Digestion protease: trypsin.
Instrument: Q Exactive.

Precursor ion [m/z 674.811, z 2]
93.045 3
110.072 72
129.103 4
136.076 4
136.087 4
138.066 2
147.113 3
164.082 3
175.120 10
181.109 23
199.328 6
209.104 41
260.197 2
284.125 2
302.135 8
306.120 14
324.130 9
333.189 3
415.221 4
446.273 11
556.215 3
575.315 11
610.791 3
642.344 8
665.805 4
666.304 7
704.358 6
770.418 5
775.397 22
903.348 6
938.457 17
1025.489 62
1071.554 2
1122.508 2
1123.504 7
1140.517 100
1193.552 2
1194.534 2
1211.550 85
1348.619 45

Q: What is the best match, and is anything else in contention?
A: {"HADSYAEEISAR": 0.99}

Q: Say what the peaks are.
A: imm. H = 110.072, imm. Y = 136.076, y1 = 175.120, a2 = 181.109, b2 = 209.104, b3-H2O = 306.120, b3 = 324.130, y3 = 333.189, y4 = 446.273, b5-H2O = 556.215, y5 = 575.315, p-H2O^2+ = 665.805, p-NH3^2+ = 666.304, y6 = 704.358, y7 = 775.397, b8 = 903.348, y8 = 938.457, y9 = 1025.489, y10-H2O = 1122.508, y10 = 1140.517, y11-H2O = 1193.552, y11-NH3 = 1194.534, y11 = 1211.550, p = 1348.619

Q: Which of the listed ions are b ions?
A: b2, b3 and b8.

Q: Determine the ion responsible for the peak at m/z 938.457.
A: The peak at m/z 938.457 is y8: the last 8 residues (YAEEISAR), charge 1+.

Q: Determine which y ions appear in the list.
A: y1, y3, y4, y5, y6, y7, y8, y9, y10 and y11.